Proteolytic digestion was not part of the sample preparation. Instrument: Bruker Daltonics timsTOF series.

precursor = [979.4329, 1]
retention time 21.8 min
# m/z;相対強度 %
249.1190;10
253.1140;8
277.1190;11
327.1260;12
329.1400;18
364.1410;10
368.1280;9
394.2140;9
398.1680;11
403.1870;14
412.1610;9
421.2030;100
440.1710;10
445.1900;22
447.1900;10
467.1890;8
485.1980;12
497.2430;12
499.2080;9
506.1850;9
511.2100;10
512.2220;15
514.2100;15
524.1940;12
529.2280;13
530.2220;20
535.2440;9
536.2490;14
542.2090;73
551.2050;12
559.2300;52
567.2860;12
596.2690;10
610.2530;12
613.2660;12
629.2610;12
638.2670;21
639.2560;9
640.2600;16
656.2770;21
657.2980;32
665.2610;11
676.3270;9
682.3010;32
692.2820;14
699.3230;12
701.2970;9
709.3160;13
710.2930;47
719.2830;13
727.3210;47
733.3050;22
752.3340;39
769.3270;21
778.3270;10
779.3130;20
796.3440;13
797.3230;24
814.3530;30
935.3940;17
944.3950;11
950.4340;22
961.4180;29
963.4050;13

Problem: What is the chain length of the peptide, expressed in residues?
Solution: 9 residues in total.

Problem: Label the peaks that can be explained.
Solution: 253.1140 [y2]; 421.2030 [y4]; 535.2440 [y5]; 445.1900 [b4]; 559.2300 [b5]; 656.2770 [b6]; 727.3210 [b7]; 814.3530 [b8]; 403.1870 [y4-18]; 542.2090 [b5-17]; 638.2670 [b6-18]; 639.2560 [b6-17]; 709.3160 [b7-18]; 710.2930 [b7-17]; 796.3440 [b8-18]; 797.3230 [b8-17]; 699.3230 [a7]; 961.4180 [precursor-18]; 327.1260 [internal-DNP]; 329.1400 [internal-VDN]; 398.1680 [internal-DNPA]

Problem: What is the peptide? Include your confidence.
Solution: TEVDNPASF (firm, 99%)

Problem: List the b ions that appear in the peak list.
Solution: b4, b5, b6, b7 and b8.

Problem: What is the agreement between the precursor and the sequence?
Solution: Theory gives m/z 979.4367; the error is then -3.9 ppm.

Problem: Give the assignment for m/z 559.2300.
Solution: Assignment for m/z 559.2300: b5, i.e. the first 5 residues (TEVDN), charge 1+.